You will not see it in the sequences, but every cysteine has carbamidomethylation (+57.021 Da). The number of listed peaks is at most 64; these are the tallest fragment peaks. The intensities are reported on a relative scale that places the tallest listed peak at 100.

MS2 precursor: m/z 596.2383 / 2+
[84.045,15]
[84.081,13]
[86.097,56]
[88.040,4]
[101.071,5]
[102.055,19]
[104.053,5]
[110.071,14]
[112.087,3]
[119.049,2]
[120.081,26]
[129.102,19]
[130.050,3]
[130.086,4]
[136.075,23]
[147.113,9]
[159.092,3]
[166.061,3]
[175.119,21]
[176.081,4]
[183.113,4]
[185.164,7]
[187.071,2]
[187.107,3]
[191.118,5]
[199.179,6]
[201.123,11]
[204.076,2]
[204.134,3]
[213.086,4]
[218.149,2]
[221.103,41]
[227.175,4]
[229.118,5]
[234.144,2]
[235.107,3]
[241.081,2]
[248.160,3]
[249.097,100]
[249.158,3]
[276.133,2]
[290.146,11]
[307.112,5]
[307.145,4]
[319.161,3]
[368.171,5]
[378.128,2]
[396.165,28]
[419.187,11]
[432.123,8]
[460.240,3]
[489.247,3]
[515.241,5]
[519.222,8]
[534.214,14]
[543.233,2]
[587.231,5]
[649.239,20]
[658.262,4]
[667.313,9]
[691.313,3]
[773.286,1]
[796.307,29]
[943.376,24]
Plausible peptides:
  (pyro)-QHFFDDEDR (high)
PTMs: cyclisation to pyroglutamate on the N-terminus | Formula: C52H66N14O19 | Mass error: -0.7 ppm | Intensity explained: 61% | Order not shown by the fragments: Q1-H2
Ion assignments: 249.097 = b2, 221.103 = a2, 796.307 = y6, 396.165 = b3, 120.081 = Imm-F, 943.376 = y7, 175.119 = y1, 649.239 = y5, 102.055 = Imm-E, 84.045 = a1, 110.071 = Imm-H, 534.214 = y4, 419.187 = y3, 290.146 = y2, 101.071 = Imm-Q, 368.171 = a3, 515.241 = a4, 587.231 = parent-H2O++, 88.040 = Imm-D, 658.262 = b5, 112.087 = Imm-R-NH3, 543.233 = b4, 378.128 = internal FDD, 773.286 = b6

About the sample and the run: Organism(s): Homo sapiens. Recorded for this sample: strain: K562; treatment: none (nuclear proteome); extract: nuclear extract, FASP digest; method: label-free, SAX fractionation; fraction: SAX pH 3. MS/MS fragmentation: HCD.